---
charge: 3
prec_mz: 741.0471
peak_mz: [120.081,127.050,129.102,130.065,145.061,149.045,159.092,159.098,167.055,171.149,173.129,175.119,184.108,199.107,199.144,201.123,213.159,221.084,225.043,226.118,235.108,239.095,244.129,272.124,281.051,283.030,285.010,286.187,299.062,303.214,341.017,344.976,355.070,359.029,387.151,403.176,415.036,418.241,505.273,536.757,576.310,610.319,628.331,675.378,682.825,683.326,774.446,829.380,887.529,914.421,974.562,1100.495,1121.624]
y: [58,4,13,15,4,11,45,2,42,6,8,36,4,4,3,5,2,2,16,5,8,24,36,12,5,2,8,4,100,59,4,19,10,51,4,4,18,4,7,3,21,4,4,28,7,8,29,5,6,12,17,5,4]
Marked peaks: 175.119 -> y1 | 303.214 -> y2 | 418.241 -> y3 | 505.273 -> y4 | 576.310 -> y5 | 675.378 -> y6 | 774.446 -> y7 | 887.529 -> y8 | 974.562 -> y9 | 1121.624 -> y10 | 272.124 -> b2 | 387.151 -> b3 | 628.331 -> b5 | 914.421 -> b8 | 1100.495 -> b9 | 286.187 -> y2-NH3 | 610.319 -> b5-H2O | 145.061 -> a1 | 244.129 -> a2 | 171.149 -> VV-CO internal | 173.129 -> SI-CO internal | 199.144 -> VV internal | 201.123 -> SI internal | 213.159 -> IV internal | 235.108 -> FS internal | 120.081 -> imm(F) | 159.092 -> imm(W)
Sequence: (cam)-DVDKLNGDWFSIVVASDKR - 0.65; else D(cam)VDKLNGDWFSIVVASDKR - 0.05; else another sequence or form - 0.30

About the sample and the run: The sample derives from Rattus norvegicus. Recorded for this sample: method: nanoLC-MS/MS, data-dependent acquisition, label-free. Cleavage enzyme: trypsin.